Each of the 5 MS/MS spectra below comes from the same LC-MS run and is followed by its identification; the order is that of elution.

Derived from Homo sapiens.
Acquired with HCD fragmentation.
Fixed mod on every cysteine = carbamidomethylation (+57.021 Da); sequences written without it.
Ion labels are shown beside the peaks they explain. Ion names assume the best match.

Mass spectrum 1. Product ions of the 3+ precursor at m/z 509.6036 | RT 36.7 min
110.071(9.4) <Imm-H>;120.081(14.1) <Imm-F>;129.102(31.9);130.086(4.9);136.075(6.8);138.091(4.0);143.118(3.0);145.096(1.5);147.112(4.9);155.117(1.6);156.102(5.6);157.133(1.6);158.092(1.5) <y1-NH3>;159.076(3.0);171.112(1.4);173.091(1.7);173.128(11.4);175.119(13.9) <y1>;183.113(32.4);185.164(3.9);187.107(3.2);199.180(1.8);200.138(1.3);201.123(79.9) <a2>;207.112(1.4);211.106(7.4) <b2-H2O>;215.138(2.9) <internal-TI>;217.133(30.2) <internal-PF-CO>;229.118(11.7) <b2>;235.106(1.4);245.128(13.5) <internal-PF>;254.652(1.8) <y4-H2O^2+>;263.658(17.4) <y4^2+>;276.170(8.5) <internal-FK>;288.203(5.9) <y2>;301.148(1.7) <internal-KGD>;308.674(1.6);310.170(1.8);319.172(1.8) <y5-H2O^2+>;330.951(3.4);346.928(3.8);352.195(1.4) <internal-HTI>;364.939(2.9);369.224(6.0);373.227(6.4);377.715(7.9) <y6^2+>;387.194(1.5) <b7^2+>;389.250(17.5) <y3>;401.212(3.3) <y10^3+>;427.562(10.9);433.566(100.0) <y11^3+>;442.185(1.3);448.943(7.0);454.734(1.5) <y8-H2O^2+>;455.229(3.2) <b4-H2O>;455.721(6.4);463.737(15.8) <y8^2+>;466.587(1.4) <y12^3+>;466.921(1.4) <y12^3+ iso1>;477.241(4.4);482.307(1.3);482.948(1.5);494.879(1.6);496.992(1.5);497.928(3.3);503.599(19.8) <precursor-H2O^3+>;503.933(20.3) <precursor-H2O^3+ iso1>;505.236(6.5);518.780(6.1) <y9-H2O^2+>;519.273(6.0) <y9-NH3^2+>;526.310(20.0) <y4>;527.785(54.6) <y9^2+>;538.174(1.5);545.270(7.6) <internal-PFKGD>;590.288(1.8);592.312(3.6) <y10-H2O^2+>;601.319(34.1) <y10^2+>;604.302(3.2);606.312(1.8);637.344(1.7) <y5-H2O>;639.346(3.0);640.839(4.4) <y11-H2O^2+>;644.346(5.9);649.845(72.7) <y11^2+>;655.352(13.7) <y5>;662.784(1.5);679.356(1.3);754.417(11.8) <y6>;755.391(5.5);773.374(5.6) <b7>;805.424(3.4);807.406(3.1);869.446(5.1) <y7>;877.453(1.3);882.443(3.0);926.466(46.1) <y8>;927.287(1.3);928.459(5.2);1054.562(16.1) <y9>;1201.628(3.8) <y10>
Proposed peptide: EVPFKGDVEHTIR, probability 99%

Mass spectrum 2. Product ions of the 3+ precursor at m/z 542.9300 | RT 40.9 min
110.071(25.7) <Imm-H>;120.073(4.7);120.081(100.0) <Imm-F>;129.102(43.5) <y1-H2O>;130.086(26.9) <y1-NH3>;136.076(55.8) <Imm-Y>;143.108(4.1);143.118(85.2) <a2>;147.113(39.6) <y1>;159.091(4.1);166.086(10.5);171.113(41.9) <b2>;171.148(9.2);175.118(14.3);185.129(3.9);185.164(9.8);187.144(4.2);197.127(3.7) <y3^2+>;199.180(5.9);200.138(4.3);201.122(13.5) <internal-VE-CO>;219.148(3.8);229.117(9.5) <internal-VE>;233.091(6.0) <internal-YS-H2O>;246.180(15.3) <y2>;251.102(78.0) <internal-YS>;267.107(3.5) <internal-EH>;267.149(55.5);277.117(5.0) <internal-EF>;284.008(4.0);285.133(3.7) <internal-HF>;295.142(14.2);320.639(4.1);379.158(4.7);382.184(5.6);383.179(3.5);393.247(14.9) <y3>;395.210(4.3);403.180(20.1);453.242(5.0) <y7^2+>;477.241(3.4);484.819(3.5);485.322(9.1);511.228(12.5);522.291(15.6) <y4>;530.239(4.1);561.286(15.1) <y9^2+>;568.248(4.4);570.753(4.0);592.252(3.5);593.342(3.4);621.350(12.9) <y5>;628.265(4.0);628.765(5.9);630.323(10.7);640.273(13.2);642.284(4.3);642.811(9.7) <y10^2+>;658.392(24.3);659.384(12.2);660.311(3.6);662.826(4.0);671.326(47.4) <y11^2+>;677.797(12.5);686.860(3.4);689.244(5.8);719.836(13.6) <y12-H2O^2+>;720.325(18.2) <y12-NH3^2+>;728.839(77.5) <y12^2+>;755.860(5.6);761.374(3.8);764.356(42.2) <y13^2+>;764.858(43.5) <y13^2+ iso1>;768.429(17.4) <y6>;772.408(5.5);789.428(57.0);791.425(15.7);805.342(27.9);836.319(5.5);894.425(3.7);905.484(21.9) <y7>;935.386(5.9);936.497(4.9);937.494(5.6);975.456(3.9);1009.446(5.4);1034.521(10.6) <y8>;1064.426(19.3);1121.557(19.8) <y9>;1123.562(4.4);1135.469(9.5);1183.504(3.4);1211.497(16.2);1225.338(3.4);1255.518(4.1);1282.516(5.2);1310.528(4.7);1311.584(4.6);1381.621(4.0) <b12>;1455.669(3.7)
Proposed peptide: VAN(+0.98)GYSEHFVEFVK, probability 99%

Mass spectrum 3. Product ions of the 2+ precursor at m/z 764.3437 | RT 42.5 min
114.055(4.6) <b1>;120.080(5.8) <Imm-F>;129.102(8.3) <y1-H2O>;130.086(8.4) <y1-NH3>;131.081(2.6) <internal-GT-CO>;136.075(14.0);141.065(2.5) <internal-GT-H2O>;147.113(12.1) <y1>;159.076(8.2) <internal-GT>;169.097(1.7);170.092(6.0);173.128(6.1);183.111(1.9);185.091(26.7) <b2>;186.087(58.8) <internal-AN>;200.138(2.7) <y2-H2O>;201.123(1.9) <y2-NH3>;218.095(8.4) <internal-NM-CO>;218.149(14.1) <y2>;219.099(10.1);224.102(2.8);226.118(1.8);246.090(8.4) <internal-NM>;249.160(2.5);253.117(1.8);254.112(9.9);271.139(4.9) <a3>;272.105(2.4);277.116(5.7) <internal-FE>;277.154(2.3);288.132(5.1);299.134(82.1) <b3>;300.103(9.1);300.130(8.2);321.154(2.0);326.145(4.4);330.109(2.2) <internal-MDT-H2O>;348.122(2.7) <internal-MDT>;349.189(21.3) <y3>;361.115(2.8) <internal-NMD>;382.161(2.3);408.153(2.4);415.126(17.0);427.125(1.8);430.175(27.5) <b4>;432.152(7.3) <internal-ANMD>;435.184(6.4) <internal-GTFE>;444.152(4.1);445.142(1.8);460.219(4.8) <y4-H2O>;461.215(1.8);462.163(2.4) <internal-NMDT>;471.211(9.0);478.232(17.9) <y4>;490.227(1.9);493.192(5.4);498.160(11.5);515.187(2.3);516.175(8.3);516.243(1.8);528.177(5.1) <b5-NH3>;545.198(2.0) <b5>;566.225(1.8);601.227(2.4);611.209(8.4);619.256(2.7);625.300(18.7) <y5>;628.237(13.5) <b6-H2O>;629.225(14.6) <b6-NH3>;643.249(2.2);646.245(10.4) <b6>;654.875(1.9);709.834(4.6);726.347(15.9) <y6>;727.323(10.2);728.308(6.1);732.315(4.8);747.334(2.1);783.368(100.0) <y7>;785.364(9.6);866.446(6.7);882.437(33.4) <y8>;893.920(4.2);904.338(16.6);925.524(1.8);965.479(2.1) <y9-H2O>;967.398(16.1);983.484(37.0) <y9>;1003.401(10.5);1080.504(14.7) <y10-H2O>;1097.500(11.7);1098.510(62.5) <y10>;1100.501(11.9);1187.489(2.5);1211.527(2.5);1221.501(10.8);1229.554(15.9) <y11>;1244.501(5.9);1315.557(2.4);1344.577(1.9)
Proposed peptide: (+42.01)-AANMDTVGTFEMAK, probability 99%

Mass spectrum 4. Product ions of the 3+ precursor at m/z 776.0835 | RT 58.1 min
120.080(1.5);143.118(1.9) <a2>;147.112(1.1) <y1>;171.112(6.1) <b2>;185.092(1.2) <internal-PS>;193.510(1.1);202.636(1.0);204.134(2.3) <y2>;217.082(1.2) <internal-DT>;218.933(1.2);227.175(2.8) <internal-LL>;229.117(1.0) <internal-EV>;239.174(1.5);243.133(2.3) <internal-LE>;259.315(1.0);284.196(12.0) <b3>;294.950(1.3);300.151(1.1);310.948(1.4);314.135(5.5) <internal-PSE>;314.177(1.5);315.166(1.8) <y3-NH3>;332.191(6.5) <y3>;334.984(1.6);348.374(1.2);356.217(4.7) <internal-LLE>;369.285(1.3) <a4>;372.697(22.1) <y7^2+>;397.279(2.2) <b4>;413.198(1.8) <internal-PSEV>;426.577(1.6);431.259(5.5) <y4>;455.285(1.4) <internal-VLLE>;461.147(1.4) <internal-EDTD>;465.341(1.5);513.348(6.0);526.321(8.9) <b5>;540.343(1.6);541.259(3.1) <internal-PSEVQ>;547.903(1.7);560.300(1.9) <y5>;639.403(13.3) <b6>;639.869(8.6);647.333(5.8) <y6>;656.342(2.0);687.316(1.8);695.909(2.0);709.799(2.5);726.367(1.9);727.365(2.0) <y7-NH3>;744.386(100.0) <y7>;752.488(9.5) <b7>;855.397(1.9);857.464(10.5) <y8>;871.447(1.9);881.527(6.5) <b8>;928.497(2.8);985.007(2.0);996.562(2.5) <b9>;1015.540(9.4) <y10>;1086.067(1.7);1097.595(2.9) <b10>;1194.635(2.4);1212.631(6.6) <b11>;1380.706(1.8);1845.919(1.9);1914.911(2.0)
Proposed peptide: AVLLELLEDTDVSAIPSEVQGK, probability 99%

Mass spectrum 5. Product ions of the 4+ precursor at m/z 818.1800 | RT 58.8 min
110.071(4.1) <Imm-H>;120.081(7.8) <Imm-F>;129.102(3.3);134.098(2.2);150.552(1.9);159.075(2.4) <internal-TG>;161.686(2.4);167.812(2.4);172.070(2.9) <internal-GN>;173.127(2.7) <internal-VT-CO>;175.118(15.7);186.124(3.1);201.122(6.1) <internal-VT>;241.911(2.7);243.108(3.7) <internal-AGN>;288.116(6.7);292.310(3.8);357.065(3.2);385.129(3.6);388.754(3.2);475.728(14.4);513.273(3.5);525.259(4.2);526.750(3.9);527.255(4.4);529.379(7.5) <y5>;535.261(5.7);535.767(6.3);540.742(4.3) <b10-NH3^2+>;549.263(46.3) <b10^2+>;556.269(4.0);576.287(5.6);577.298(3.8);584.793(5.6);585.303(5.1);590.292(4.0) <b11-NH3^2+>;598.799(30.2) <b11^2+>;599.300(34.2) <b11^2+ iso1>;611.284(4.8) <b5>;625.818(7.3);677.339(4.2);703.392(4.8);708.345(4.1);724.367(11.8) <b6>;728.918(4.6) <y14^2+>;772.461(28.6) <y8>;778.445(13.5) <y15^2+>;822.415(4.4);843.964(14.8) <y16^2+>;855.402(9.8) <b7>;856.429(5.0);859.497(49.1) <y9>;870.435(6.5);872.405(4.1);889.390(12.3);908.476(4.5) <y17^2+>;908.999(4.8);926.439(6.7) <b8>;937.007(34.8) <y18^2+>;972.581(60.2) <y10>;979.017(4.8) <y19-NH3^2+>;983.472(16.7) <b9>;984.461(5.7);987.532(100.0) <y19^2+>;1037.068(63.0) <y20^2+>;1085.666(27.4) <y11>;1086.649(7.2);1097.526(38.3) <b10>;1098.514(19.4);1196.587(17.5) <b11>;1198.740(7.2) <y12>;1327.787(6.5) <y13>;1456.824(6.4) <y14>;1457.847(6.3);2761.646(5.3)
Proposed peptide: FPQHTIMAGNVVTGEMVEELILSGADIIKVG with an M+1 precursor, probability 90%